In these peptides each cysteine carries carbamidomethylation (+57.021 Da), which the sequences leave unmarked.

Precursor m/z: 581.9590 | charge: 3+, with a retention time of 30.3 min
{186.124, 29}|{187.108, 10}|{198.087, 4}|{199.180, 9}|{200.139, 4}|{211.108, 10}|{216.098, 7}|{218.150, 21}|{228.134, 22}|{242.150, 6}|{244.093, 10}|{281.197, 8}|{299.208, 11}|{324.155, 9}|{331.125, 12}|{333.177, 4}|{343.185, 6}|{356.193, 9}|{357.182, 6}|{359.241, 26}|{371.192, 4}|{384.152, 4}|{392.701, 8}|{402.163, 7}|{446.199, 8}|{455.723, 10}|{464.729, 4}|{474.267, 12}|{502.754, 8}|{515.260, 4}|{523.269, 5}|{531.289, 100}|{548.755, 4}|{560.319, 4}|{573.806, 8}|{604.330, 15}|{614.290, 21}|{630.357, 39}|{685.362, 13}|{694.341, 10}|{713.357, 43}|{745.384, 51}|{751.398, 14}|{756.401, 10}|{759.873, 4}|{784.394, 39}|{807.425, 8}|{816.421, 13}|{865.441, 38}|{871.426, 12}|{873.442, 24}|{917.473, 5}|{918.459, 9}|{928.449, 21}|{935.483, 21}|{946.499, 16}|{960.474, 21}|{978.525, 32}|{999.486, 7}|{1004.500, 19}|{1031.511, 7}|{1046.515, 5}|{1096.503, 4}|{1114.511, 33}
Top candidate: SSDRPAVASGADVGDALR
Probability correct: 99%
Monoisotopic mass: 1742.8547 Da | Cleavages seen: 11 of 17 | From protein: Dolichyl-phosphate-mannose--protein mannosyltransferase (CTHT_0008630, G0S039) | Neutral mass: 1742.855 Da | Residues the ladder does not order: S1-R4, P5-A6, A16-R18
Annotated peaks:
198.087 → int(ASG-H2O)
216.098 → int(ASG)
242.150 → int(AVA)
244.093 → int(GAD)
331.125 → int(SGAD)
357.182 → b(7)(2+)
359.241 → y(3)
392.701 → b(8)(2+)
446.199 → b(4)
455.723 → b(10)-H2O(2+)
464.729 → b(10)(2+)
474.267 → y(4)
531.289 → y(5)
548.755 → b(12)-H2O(2+)
614.290 → b(6)
630.357 → y(6)
685.362 → a(7)
713.357 → b(7)
745.384 → y(7)
756.401 → a(8)
784.394 → b(8)
816.421 → y(8)
871.426 → b(9)
873.442 → y(9)
928.449 → b(10)
960.474 → y(10)
999.486 → b(11)
1031.511 → y(11)
1096.503 → b(12)-H2O
1114.511 → b(12)

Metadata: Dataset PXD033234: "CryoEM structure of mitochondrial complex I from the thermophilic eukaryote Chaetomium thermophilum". The sample analysed here came from Thermochaetoides thermophila. The sample: material: purified mitochondrial complex I. Digestion protease: trypsin. How were the spectra acquired? On Orbitrap Fusion Lumos, using HCD.